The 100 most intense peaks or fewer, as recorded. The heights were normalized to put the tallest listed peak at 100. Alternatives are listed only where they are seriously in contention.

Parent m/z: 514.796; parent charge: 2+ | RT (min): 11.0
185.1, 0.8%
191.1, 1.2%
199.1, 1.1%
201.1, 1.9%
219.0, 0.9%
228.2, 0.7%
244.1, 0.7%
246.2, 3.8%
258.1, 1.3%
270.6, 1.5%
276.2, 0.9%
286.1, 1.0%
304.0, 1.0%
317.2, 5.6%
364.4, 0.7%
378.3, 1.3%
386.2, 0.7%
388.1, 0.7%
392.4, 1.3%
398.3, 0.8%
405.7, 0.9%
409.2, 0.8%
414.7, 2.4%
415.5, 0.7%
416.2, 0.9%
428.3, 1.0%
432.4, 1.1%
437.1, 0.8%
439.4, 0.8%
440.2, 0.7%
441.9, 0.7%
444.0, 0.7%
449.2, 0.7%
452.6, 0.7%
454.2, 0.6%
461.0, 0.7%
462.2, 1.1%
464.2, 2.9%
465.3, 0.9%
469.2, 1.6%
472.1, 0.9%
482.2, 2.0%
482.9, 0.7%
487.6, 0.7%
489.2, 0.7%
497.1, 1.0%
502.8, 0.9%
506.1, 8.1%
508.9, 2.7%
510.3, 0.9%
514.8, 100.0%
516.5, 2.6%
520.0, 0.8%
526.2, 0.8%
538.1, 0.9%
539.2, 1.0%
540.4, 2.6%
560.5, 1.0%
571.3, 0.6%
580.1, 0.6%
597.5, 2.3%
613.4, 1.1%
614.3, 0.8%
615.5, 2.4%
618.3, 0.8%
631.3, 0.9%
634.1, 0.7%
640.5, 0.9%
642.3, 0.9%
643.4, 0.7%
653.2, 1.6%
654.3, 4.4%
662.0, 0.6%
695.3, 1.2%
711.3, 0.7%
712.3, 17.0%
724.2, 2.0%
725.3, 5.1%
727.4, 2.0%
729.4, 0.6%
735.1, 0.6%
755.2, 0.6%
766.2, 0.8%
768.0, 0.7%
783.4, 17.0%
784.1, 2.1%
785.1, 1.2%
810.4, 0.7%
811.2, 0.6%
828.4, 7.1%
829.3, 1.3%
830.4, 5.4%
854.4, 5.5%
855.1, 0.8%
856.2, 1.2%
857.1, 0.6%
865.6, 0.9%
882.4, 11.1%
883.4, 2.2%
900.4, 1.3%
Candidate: RLQAAGN[+0.9840]AVK - 99%
Chemical formula: C43H77N15O14
Order taken from the database: R1-Q3
What each peak is: 228.2 is y2-H2O, 246.2 is y2, 270.6 is b5++, 317.2 is y3, 398.3 is b3, 469.2 is b4, 489.2 is y5, 506.1 is precursor-H2O++, 540.4 is b5, 597.5 is b6, 631.3 is y7, 695.3 is b7-NH3, 712.3 is b7, 783.4 is b8, 882.4 is b9, 883.4 is b9 isotope

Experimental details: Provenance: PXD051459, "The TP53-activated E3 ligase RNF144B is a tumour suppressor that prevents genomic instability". Source organism: Mus musculus. The sample: material: oncogene-expressing (E1A, HRas G12V) mouse embryonic fibroblasts; genotype: Rnf144b knockdown (shRNA); medium: DMEM with 10% FBS. The peptides come from proteins digested with trypsin. For these measurements the instrument was Orbitrap Eclipse and fragmentation was done by HCD. Low-resolution MS/MS; allow 0.5 m/z on fragment masses.